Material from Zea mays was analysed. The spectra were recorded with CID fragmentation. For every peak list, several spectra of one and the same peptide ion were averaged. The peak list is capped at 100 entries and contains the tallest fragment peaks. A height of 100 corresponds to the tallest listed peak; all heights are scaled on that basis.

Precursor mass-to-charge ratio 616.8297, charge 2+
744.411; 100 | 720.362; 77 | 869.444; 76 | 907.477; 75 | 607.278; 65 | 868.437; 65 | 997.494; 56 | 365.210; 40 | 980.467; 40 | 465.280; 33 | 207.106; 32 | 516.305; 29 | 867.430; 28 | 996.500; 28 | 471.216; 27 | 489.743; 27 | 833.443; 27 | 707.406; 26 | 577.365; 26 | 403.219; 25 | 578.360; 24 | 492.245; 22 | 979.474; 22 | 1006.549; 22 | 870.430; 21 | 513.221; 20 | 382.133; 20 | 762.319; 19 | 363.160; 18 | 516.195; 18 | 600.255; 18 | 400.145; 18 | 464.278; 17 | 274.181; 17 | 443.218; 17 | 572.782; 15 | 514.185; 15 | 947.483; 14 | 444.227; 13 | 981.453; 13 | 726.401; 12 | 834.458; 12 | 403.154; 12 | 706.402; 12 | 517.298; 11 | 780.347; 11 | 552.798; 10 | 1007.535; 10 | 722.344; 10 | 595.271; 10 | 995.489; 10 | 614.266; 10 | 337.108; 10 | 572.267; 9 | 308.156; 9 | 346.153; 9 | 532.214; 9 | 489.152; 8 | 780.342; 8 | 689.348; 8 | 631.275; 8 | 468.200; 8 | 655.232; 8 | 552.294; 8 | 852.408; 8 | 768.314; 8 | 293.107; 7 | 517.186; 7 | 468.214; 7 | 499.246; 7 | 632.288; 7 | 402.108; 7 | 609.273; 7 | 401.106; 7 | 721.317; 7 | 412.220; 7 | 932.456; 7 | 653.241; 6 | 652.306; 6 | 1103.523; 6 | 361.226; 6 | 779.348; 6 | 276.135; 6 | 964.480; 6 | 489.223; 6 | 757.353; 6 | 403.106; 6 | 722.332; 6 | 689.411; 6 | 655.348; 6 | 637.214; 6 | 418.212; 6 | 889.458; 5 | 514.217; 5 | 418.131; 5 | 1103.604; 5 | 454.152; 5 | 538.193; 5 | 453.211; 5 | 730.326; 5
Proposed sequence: EPVYEVIEVR, probability 99%
Mods: none
Elemental formula: C56H89N13O18
Matched intensity: 21%
Peak assignments: 744.41 (y6); 907.48 (y7); 516.31 (y4); 471.22 (b4-H2O); 403.22 (y3); 1006.55 (y8); 600.26 (b5-H2O); 274.18 (y2); 726.40 (y6-H2O); 552.80 (y9²⁺ iso1); 308.16 (b3-H2O); 552.29 (y9²⁺); 489.22 (b4); 889.46 (y7-H2O); 1103.60 (y9)